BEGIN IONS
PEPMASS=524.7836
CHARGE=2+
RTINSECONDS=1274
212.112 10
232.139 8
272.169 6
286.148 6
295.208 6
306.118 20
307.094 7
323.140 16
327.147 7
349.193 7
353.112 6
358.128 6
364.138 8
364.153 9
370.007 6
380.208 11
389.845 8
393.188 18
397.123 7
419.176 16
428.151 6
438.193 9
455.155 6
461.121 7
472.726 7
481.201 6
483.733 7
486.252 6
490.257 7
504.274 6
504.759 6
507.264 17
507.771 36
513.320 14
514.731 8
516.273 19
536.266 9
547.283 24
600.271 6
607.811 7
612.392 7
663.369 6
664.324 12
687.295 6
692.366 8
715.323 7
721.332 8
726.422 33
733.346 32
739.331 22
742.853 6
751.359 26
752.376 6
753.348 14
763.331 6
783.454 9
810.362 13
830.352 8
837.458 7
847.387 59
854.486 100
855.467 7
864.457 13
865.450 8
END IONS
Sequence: [Carbamidomethyl]-HQNVQLPR 65% or H[Carbamidomethyl]QNVQLPR 25%
Peak assignments under the best match: 272.169 = y2, 306.118 = b2-NH3, 323.140 = b2, 380.208 = b6-H2O++, 419.176 = b3-H2O, 513.320 = y4, 516.273 = precursor-NH3++, 536.266 = b4, 612.392 = y5, 664.324 = b5, 726.422 = y6, 837.458 = y7-NH3, 854.486 = y7

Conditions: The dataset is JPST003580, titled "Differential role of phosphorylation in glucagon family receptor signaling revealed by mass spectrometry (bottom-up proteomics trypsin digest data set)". The sample is from Homo sapiens. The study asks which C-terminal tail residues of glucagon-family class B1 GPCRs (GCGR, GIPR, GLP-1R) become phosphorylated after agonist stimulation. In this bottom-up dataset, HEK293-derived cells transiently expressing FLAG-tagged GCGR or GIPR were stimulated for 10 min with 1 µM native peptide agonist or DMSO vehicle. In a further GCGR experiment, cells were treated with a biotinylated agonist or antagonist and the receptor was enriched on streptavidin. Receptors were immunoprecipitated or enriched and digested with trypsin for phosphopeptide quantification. Recorded for this sample: strain: FreeStyle 293-F; material: cells; treatment: biotinylated GCGR antagonist; dose: 1 µM; time: 10 min. Proteins were proteolysed with trypsin.